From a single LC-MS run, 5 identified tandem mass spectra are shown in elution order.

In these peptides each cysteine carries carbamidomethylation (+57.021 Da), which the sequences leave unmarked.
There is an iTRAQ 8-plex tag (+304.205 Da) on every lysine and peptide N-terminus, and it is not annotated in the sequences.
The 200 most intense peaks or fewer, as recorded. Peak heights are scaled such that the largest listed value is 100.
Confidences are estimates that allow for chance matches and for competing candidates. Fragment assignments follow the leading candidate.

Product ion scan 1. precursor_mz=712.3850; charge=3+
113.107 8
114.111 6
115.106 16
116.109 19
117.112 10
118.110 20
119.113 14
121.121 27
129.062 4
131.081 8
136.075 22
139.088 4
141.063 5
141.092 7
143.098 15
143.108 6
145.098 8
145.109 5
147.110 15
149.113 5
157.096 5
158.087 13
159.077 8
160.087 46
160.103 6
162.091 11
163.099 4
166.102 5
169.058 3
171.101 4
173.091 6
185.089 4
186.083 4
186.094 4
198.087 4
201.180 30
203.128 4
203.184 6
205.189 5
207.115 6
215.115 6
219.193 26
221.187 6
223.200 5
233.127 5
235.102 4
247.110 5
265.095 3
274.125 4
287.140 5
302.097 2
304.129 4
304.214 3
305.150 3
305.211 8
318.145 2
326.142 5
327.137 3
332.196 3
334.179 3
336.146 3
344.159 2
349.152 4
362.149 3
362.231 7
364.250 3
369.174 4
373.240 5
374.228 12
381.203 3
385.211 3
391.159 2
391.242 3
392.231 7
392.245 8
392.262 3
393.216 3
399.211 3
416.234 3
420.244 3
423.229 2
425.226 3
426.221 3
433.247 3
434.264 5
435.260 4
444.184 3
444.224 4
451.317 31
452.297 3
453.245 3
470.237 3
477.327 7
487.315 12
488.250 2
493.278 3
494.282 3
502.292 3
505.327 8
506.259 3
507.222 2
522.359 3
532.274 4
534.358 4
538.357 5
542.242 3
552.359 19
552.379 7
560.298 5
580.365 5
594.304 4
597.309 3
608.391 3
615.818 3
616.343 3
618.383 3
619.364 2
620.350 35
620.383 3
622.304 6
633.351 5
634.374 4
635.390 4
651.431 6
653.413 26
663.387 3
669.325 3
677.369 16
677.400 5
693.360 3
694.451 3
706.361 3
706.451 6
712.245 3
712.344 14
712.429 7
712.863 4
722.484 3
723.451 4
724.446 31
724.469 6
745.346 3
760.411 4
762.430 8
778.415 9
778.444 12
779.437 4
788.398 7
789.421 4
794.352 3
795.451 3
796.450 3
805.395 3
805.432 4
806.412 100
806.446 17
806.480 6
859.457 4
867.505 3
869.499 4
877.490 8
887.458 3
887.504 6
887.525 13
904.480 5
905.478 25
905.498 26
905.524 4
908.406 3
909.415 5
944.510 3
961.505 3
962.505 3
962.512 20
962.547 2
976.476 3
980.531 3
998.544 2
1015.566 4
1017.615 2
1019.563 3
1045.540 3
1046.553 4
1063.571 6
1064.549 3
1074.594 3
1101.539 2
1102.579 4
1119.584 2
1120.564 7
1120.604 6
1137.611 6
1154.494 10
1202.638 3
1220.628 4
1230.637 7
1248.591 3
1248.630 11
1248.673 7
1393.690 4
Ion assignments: 806.412 -> b5 | 620.350 -> b3 | 451.317 -> y1 | 724.446 -> y4 | 121.121 -> reporter | 905.498 -> b6 | 653.413 -> y3 | 136.075 -> imm(Y) | 118.110 -> reporter | 962.512 -> b7 | 116.109 -> reporter | 552.359 -> y2 | 115.106 -> reporter | 677.369 -> b4 | 119.113 -> reporter | 487.315 -> b2-H2O | 1248.630 -> b10 | 117.112 -> reporter | 778.415 -> a5 | 113.107 -> reporter | 392.245 -> b1 | 131.081 -> internal GT-CO | 877.490 -> a6 | 159.077 -> internal GT | 505.327 -> b2 | 145.098 -> internal AT-CO | 305.211 -> whole tag | 1230.637 -> b10-H2O | 788.398 -> b5-H2O | 1120.564 -> b9 | 477.327 -> a2 | 114.111 -> reporter | 706.451 -> y4-H2O | 173.091 -> internal AT | 887.504 -> y5 | 1063.571 -> b8 | 157.096 -> internal VG | 141.063 -> internal GT-H2O | 1015.566 -> y6 | 869.499 -> y5-H2O | 534.358 -> y2-H2O | 1102.579 -> b9-H2O | 635.390 -> y3-H2O | 435.260 -> y5-H2O 2+ | 1393.690 -> b11-H2O | 1220.628 -> a10 | 364.250 -> a1 | 887.458 -> b6-H2O | 944.510 -> b7-H2O | 1045.540 -> b8-H2O | 302.097 -> internal DGE | 998.544 -> y6-NH3
Candidate peptides:
- SLDGEVGTGQYATTK (99%)
Chemical formula: C78[13C]14H151N23[15N]2O32
Intensity explained: 45%
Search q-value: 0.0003

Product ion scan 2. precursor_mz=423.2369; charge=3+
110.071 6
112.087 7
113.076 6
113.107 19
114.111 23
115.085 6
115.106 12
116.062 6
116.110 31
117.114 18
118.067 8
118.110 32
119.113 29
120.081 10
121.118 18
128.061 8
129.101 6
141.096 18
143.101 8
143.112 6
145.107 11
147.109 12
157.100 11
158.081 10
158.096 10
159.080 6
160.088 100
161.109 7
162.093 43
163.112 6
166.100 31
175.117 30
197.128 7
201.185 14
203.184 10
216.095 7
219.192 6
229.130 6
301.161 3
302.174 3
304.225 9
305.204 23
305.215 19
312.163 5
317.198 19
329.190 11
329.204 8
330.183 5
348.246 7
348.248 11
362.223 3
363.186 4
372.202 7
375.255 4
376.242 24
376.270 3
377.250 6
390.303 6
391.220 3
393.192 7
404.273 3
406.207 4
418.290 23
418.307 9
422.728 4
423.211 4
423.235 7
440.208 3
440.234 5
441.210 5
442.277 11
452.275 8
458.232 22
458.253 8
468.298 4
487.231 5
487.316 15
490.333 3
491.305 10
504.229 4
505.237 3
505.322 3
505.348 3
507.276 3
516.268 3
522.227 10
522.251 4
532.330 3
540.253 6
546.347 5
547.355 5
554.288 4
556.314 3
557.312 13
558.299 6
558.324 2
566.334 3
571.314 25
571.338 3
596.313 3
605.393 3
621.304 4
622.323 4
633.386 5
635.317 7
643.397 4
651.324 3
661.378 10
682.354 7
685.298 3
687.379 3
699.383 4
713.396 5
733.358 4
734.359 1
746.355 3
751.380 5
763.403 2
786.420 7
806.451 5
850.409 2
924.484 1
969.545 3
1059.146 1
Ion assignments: 118.110 -> reporter | 116.110 -> reporter | 175.117 -> y1 | 119.113 -> reporter | 571.314 -> y5-CH4SO | 114.111 -> reporter | 418.290 -> b1 | 458.232 -> y4-CH4SO | 113.107 -> reporter | 117.114 -> reporter | 121.118 -> reporter | 487.316 -> b2-H2O | 115.106 -> reporter | 329.190 -> y3-CH4SO | 522.227 -> y4 | 423.235 -> precursor 3+ | 393.192 -> y3 | 112.087 -> imm(R-NH3) | 635.317 -> y5 | 229.130 -> y2-NH3 | 390.303 -> a1 | 633.386 -> b3 | 505.322 -> b2 | 605.393 -> a3 | 850.409 -> y7
Candidate peptides:
- ISQLEM[Oxidation]AR (90%)
Chemical formula: C46[13C]7H94N15[15N]O17S
Intensity explained: 32%
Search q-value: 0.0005
Source protein: Moesin (Msn, P26041)

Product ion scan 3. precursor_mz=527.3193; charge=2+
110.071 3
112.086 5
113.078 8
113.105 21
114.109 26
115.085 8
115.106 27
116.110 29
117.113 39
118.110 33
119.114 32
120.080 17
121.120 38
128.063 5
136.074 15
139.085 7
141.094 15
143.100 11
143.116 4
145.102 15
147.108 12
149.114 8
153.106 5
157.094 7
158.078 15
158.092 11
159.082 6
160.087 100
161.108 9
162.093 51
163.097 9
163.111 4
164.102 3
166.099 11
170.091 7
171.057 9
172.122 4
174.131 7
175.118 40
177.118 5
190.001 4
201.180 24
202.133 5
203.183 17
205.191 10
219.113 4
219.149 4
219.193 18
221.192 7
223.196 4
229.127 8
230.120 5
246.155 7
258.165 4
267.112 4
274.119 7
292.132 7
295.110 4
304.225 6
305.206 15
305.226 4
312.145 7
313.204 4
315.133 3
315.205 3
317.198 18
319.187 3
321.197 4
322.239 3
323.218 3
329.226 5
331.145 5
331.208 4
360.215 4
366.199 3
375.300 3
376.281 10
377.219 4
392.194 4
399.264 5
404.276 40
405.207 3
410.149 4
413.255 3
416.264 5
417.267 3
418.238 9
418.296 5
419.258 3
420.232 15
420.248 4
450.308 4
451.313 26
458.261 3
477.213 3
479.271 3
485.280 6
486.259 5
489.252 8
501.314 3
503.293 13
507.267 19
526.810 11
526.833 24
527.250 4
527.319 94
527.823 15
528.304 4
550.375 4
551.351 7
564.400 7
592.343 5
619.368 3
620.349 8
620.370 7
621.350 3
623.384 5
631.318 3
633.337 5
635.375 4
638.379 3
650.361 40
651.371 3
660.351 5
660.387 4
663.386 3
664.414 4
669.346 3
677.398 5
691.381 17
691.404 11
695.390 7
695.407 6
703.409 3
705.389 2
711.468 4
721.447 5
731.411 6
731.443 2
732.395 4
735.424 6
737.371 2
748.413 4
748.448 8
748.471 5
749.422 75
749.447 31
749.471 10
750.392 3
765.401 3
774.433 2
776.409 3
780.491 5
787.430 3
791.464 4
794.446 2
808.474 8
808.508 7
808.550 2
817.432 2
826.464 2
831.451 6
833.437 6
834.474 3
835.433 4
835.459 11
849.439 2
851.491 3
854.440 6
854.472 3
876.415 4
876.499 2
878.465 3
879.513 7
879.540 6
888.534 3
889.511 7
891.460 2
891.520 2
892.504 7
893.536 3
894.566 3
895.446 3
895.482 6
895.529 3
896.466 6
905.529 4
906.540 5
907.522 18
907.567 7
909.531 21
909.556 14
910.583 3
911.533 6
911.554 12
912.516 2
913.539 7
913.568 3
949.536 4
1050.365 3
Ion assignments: 527.319 -> precursor 2+ | 404.276 -> b1 | 175.118 -> y1 | 650.361 -> y6 | 117.113 -> reporter | 121.120 -> reporter | 118.110 -> reporter | 119.114 -> reporter | 116.110 -> reporter | 115.106 -> reporter | 114.109 -> reporter | 113.105 -> reporter | 527.823 -> precursor 2+ 13C | 503.293 -> y5 | 158.092 -> y1-NH3 | 376.281 -> a1 | 229.127 -> y2-NH3 | 808.474 -> b5 | 620.370 -> b3-H2O | 551.351 -> b2 | 879.513 -> b6 | 246.155 -> y2 | 695.407 -> b4 | 485.280 -> y5-H2O | 486.259 -> y5-NH3 | 112.086 -> imm(R-NH3) | 416.264 -> y4 | 677.398 -> b4-H2O | 780.491 -> a5 | 633.337 -> y6-NH3 | 638.379 -> b3 | 417.267 -> y4 13C
Candidate peptides:
- VFSGIAR (98%)
Chemical formula: C41[13C]7H80N13[15N]O12
Intensity explained: 32%
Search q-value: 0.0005
Source protein: Elongation factor-like GTPase 1 (Efl1, Q8C0D5)

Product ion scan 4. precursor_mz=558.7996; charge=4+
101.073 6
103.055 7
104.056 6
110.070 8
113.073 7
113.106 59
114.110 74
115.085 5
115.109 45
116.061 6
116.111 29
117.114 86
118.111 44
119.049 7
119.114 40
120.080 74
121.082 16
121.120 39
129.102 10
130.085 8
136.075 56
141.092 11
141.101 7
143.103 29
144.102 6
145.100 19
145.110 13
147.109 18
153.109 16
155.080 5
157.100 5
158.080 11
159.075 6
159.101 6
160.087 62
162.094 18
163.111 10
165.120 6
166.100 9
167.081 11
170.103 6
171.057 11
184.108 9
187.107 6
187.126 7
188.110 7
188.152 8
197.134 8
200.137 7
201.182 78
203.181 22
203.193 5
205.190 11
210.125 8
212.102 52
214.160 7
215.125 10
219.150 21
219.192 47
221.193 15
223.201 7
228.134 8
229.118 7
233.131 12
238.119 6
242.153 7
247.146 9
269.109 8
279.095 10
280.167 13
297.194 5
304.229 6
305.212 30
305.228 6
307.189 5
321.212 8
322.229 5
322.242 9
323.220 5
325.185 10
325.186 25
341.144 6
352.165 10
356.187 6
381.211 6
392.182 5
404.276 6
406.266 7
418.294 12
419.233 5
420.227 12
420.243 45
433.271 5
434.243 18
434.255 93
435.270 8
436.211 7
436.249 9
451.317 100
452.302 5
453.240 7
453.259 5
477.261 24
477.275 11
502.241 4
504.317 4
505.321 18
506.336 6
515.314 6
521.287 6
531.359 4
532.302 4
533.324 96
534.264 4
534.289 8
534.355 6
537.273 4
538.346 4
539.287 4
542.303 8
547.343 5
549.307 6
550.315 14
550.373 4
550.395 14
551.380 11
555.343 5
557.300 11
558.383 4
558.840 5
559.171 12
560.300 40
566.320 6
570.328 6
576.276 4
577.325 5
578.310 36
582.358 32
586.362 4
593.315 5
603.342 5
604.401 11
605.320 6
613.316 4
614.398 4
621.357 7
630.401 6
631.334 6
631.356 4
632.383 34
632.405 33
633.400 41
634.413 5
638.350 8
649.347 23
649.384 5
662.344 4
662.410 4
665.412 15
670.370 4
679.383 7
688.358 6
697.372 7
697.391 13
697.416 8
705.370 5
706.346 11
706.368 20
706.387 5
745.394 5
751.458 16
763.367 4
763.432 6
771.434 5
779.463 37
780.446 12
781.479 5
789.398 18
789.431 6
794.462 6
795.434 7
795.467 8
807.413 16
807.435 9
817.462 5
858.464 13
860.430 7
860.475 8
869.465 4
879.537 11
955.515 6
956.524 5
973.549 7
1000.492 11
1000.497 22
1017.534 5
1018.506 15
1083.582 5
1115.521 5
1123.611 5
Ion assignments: 451.317 -> y1 | 117.114 -> reporter | 114.110 -> reporter | 113.106 -> reporter | 136.075 -> imm(Y) | 420.243 -> b1 | 115.109 -> reporter | 118.111 -> reporter | 119.114 -> reporter | 121.120 -> reporter | 578.310 -> b3 | 582.358 -> y2 | 305.212 -> whole tag | 116.111 -> reporter | 325.186 -> internal PNL | 477.261 -> b2 | 649.347 -> b4 | 1000.497 -> b8-H2O | 706.368 -> b5 | 789.398 -> b6-H2O | 807.413 -> b6 | 1018.506 -> b8 | 550.315 -> a3 | 697.391 -> y3 | 542.303 -> y6-H2O 2+ | 679.383 -> y3-H2O | 973.549 -> y5 | 631.334 -> b4-H2O | 955.515 -> y5-H2O | 104.056 -> imm(M) | 688.358 -> b5-H2O | 392.182 -> internal LYD | 1083.582 -> y6-H2O | 956.524 -> y5-H2O 13C | 869.465 -> y13-H2O 2+
Candidate peptides:
- DGTAGTPNLQLYDMK (99%)
Chemical formula: C83[13C]14H158N24[15N]2O31S
Intensity explained: 34%
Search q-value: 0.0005
Source protein: Eukaryotic translation initiation factor 2A (Eif2a, Q8BJW6)

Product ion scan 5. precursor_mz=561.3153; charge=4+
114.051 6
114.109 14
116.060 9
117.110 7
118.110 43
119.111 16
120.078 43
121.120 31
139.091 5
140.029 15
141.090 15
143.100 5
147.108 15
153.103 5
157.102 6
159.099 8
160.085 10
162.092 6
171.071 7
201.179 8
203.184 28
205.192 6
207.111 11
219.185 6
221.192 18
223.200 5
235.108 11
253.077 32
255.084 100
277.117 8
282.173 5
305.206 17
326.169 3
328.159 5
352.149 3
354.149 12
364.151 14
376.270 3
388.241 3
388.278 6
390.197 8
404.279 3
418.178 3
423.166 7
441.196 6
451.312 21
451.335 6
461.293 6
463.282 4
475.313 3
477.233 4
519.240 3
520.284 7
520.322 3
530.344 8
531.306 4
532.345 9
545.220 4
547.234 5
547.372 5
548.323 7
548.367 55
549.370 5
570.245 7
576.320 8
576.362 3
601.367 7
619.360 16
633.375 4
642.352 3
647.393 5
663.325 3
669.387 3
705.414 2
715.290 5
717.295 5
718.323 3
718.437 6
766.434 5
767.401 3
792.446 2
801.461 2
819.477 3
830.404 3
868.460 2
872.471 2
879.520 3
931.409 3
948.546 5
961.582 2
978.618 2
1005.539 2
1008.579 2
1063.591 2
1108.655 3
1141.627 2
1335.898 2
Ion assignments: 118.110 -> reporter | 121.120 -> reporter | 451.312 -> y1 | 119.111 -> reporter | 619.360 -> b4 | 114.109 -> reporter | 532.345 -> b3 | 117.110 -> reporter | 601.367 -> b4-H2O | 718.437 -> b5 | 948.546 -> b7 | 404.279 -> b1 | 475.313 -> b2 | 819.477 -> b6 | 669.387 -> y3 | 801.461 -> b6-H2O
Candidate peptides:
- VAGSVTELIQAAEAM[Oxidation]K (90%)
Chemical formula: C83[13C]14H168N24[15N]2O31S
Intensity explained: 21%
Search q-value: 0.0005
Source protein: Talin-1 (Tln1, P26039)

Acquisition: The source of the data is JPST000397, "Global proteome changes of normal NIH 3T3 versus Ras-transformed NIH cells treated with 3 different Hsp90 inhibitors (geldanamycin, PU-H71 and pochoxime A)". Sample from Mus musculus. Cell pellets after 24 h inhibitor or DMSO treatment; tryptic digestion, iTRAQ 8-plex labelling, peptide fractionation, LC-MS/MS on TripleTOF 5600, quantification with ProteinPilot. Conditions of this sample: material: cultured fibroblast cells; time: 24 h treatment; medium: DMEM with 10% fetal bovine serum; mixed in run: normal NIH-3T3 and Ras-transformed NIH-3T3 cells treated with vehicle (DMSO), geldanamycin, PU-H71 or pochoxime A. Enzymatic digestion was performed using trypsin. Run on TripleTOF 5600.